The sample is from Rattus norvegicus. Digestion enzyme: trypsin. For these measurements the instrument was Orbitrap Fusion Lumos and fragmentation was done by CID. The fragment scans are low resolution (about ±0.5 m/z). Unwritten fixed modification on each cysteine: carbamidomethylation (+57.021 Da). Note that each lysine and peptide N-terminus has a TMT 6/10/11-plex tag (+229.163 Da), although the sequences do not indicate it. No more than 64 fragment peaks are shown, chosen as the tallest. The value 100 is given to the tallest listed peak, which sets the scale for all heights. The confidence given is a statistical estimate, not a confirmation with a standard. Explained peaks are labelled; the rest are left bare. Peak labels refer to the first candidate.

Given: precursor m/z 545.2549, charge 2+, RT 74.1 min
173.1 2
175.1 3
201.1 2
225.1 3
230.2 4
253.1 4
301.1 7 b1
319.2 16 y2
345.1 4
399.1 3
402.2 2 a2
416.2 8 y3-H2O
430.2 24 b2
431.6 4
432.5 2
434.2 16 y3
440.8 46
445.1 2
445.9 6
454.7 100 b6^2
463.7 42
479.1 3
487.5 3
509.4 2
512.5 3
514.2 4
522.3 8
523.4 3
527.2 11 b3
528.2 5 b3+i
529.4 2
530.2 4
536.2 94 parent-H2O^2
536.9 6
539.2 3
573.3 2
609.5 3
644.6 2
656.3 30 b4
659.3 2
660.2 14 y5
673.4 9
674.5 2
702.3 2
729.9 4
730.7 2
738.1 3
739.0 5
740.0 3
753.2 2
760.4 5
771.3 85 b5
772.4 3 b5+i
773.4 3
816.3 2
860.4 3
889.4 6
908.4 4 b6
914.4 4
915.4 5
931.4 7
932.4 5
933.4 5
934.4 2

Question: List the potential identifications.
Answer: AEPEDHY, probability 0.98

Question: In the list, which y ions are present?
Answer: y2, y3 and y5.

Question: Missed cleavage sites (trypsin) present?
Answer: Count: 0.

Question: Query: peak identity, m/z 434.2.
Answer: Peak m/z 434.2 -> y3: the last 3 residues (DHY), charge 1+.

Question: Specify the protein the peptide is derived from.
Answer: Actin-related protein 3 (Actr3, Q4V7C7), residues 103 to 109; the same sequence is also encoded elsewhere (other genes: 1).